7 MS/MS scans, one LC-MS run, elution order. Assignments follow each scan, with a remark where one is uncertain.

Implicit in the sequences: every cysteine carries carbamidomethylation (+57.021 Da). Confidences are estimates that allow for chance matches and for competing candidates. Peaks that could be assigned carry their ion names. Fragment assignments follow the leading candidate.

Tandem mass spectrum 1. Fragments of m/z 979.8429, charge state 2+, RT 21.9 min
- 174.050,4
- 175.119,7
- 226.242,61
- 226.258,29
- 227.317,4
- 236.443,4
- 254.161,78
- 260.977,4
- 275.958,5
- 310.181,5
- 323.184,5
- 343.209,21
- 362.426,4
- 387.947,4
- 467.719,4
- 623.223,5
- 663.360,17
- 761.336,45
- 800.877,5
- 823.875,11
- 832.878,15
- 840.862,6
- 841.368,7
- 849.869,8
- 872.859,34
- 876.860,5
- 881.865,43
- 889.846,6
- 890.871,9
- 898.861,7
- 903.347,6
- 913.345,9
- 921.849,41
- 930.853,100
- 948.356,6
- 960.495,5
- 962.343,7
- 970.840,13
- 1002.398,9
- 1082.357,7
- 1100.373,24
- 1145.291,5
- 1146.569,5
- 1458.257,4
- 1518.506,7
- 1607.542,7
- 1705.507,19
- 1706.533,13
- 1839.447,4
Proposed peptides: no reliable match

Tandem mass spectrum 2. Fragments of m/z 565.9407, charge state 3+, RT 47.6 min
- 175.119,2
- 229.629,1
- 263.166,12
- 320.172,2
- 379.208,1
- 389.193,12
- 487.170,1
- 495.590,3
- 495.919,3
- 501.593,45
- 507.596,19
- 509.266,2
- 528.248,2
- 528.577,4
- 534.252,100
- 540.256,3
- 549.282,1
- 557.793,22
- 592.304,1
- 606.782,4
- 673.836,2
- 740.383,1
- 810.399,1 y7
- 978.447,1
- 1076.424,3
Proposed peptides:
1. DLKEGDEVYANVSEK [tentative, 60%]
2. something unlisted [tentative, 40%]

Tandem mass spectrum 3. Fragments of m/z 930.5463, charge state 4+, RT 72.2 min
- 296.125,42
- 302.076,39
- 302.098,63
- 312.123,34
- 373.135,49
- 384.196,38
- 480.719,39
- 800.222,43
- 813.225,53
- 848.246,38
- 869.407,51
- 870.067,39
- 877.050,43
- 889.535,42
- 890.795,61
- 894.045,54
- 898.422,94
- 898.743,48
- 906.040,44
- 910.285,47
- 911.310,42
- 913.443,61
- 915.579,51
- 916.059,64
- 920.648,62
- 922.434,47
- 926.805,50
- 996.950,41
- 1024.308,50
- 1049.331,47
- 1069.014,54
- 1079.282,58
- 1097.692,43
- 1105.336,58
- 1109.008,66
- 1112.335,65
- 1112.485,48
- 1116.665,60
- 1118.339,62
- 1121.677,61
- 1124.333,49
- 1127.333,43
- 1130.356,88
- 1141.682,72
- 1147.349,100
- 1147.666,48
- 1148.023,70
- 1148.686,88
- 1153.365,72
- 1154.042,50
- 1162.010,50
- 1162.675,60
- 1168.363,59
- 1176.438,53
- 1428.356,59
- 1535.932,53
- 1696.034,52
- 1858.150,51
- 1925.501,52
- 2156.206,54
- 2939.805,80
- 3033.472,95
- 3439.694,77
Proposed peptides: none found

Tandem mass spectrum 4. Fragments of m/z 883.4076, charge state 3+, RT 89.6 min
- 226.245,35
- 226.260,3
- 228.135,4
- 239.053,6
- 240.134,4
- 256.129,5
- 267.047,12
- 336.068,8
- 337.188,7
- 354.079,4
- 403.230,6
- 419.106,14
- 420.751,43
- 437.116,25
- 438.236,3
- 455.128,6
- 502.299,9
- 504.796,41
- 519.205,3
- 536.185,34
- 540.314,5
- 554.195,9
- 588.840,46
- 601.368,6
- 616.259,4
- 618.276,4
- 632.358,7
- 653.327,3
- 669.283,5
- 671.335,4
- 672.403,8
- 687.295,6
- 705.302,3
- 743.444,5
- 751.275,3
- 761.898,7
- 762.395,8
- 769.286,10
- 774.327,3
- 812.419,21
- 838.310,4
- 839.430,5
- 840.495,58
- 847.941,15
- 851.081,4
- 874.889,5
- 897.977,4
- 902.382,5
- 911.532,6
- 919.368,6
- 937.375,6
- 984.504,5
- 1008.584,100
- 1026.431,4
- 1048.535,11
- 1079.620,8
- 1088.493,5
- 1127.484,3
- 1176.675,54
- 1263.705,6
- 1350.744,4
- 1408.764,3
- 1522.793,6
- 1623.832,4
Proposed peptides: no peptide assigned

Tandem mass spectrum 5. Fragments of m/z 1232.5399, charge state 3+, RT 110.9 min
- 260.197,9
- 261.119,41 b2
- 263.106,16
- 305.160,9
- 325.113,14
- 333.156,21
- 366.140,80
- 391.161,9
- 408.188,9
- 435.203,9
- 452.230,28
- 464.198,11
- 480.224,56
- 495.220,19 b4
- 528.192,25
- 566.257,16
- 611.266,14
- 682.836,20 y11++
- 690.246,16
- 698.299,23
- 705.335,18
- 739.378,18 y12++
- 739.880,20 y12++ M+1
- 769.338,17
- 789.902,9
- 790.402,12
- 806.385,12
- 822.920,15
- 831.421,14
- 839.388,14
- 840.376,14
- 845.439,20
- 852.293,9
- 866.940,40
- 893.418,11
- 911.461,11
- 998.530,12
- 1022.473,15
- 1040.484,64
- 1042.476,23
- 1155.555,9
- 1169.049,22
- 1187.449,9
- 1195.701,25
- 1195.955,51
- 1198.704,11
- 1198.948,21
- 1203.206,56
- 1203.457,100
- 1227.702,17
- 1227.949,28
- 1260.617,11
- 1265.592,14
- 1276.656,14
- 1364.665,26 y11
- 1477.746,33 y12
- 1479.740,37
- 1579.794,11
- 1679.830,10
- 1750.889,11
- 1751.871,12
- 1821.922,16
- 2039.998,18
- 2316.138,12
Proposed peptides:
1. YPAYSCEECDFVGHTECILREEVPSPM[Oxidation]YLK [tentative, 60%]
2. something unlisted [tentative, 40%]

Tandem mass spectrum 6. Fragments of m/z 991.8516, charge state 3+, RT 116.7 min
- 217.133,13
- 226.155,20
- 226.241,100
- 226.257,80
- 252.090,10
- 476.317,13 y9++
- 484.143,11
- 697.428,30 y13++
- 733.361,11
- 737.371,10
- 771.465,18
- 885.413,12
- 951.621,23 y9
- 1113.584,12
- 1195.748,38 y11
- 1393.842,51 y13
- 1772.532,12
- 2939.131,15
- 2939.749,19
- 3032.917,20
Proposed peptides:
1. TLPKPNSS[Phospho]PGTDGTFPTPFPLAVITPIK [tentative, 40%]
2. TLPKPNS[Phospho]SPGTDGTFPTPFPLAVITPIK [speculative, 10%]
3. T[Phospho]LPKPNSSPGTDGTFPTPFPLAVITPIK [speculative, 5%]
4. something unlisted [tentative, 45%]
The site of the modification is ambiguous.

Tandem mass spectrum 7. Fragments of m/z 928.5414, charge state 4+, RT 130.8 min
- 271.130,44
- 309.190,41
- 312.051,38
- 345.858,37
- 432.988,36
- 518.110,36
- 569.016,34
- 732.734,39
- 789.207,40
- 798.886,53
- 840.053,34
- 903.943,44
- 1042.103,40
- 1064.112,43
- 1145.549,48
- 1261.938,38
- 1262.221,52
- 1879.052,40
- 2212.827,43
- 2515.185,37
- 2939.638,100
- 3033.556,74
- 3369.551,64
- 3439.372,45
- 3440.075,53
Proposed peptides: unassigned

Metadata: The specimen is from Arabidopsis thaliana. Sample details: strain: Col-0; genotype: wild type; material: shoot; treatment: abscisic acid (ABA); dose: 50 µM; time: 90 min; extract: phosphopeptide enrichment (HAMMOC). Digestion was done with trypsin. For these measurements the instrument was Q Exactive and fragmentation was done by HCD.